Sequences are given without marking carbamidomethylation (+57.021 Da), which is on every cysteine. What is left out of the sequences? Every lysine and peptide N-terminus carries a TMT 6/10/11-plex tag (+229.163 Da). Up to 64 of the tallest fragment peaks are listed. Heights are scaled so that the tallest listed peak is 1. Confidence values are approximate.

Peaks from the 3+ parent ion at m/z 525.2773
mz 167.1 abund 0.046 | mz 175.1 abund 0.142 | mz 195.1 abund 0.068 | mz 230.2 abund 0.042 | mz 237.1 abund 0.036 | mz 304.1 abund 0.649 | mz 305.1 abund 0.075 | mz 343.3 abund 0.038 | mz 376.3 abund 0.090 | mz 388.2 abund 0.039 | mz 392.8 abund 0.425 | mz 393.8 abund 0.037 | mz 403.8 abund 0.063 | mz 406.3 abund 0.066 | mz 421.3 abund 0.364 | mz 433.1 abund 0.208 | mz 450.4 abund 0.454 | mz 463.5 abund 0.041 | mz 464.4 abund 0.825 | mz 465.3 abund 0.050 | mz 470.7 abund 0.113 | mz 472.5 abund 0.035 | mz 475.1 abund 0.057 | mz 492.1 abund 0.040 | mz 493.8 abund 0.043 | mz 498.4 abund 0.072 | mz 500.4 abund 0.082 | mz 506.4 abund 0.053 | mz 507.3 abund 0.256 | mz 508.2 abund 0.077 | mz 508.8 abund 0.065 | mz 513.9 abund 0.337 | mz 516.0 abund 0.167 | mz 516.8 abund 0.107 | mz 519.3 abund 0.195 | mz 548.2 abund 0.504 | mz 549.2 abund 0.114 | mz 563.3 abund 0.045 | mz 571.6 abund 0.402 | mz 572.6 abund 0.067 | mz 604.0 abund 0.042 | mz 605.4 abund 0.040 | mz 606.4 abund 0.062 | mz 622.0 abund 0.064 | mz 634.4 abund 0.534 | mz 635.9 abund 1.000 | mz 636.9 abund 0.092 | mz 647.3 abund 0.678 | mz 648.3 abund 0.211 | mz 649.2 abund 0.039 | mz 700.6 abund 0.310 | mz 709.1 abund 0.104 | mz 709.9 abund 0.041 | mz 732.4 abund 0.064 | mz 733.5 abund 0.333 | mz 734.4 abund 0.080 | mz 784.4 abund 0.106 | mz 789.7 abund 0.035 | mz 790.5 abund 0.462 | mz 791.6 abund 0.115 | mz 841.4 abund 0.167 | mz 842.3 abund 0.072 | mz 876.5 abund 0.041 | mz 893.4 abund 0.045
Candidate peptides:
1. IYGAVGHVDEER | 99%
PTMs: only the fixed ones
Monoisotopic mass: 1572.8099 Da
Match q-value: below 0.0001
Protein: Ventricular zone-expressed PH domain-containing protein homolog 1 (VEPH1, Q14D04)
Residues: 293-304
Measured neutral mass: 1572.810 Da
Residues the ladder does not order: Y2-G3
Peak labels: {"b(10)++": 635.9, "b(7)++": 464.4, "y(5)": 647.3, "y(2)": 304.1, "b(4)": 634.4, "y(4)": 548.2, "b(6)": 790.5, "y(6)++": 392.8, "b(9)++": 571.6, "y(7)++": 421.3, "b(8)++": 513.9, "b(5)": 733.5, "b(11)++": 700.6, "y(5) isotope": 648.3, "y(3)": 433.1, "p-H2O+++": 519.3, "y(7)": 841.4, "y(1)": 175.1, "b(6) isotope": 791.6, "y(4) isotope": 549.2, "y(8)++": 470.7, "y(6)": 784.4, "b(5) isotope": 734.4, "y(7) isotope": 842.3, "a(4)": 606.4, "b(3)": 563.3, "b(1)": 343.3}

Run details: The sample was prepared from Homo sapiens. Proteins were subjected to digestion with trypsin. Setup: Orbitrap Fusion, CID. The fragment scans are low resolution (about ±0.5 m/z).